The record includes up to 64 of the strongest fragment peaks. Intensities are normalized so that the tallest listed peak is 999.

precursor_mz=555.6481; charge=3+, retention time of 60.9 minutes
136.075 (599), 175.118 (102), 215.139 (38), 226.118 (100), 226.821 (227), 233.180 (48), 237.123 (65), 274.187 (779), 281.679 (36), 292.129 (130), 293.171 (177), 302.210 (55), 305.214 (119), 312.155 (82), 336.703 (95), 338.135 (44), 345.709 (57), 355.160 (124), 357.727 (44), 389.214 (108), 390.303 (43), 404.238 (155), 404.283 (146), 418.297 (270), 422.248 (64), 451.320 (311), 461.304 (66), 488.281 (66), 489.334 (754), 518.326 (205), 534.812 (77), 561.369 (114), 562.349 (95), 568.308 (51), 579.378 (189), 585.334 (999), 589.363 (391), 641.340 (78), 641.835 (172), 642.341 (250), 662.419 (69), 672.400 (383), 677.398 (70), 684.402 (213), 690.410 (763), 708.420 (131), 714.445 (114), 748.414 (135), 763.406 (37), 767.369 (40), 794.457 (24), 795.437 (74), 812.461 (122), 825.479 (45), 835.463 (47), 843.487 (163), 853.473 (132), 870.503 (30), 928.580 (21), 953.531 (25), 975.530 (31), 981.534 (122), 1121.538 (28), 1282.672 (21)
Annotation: y1 +R at 175.12 | y2 +V at 274.19 | y3 +D at 389.21 | y4 +V at 488.28 | y5 +P at 585.33 | y5^2 at 293.17 | y6 +V at 684.40 | y7 +Q at 812.46 | y8 +Y at 975.53 | b1 +[+304.2071]-V at 404.28 | b2 +G at 461.30 | b3 +G at 518.33 | b4 +A at 589.36 | b5 +T at 690.41 | b6 +Y at 853.47 | b7 +Q at 981.53 | y5-NH3 at 568.31 | y7-H2O at 794.46 | y7-NH3 at 795.44 | b5-H2O at 672.40 | b6-H2O at 835.46 | a4 at 561.37 | a5 at 662.42 | a6 at 825.48 | a7 at 953.53 | int YQ at 292.13 | int PVD at 312.16 | immonium Y at 136.08 | tag ion at 305.21
Suggested sequence: [+304.2071]-VGGATYQVPVDVR (0.99)
Formula: C68[13C]7H122N18[15N]2O22 | Calculated monoisotopic mass: 1663.9218 Da | Precursor error: +0.4 ppm | Explained intensity: 60% | Bonds covered: 12 of 12 | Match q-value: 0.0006 | Protein: Small ribosomal subunit protein uS7 (rpsG, Q6MJ12) | Position in protein: 81-93 | Order taken from the database: none

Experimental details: Digestion was done with trypsin. MS used: Orbitrap Fusion Lumos.